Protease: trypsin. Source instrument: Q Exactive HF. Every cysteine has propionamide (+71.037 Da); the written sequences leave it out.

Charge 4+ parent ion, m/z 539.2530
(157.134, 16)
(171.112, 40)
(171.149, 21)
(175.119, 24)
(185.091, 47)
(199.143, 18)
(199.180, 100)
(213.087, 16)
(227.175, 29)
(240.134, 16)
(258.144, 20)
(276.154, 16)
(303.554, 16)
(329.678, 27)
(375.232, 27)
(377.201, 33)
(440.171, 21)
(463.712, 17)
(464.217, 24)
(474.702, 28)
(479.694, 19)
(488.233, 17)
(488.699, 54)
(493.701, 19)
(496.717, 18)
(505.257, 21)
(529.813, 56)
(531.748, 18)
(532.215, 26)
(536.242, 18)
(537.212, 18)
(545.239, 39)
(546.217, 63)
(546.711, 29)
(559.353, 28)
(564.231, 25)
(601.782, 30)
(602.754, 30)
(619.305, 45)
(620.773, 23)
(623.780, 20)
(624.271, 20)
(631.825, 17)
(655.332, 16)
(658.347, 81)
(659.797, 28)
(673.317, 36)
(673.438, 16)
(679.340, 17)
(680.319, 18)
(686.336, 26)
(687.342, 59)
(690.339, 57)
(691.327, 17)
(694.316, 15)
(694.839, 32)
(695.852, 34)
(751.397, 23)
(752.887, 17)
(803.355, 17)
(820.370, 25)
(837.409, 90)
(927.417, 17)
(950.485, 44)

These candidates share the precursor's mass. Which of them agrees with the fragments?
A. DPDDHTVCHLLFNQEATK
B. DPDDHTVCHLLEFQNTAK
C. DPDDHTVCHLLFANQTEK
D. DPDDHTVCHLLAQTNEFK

The answer is C. Matched ions (b and y): 7 for A, 6 for B, 11 for C and 6 for D.

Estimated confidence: 99%
Fragment ions: {"y2": 276.15, "y3": 377.20, "y4": 505.26, "y5": 619.31, "y6": 690.34, "y7": 837.41, "y8": 950.49, "y17(3+)": 680.32, "b2": 213.09, "b9(2+)": 546.22, "b10(2+)": 602.75, "y2-H2O": 258.14, "y4-NH3": 488.23, "y6-NH3": 673.32, "y7-NH3": 820.37, "y11-NH3(2+)": 679.34, "b9-H2O(2+)": 537.21, "a2": 185.09}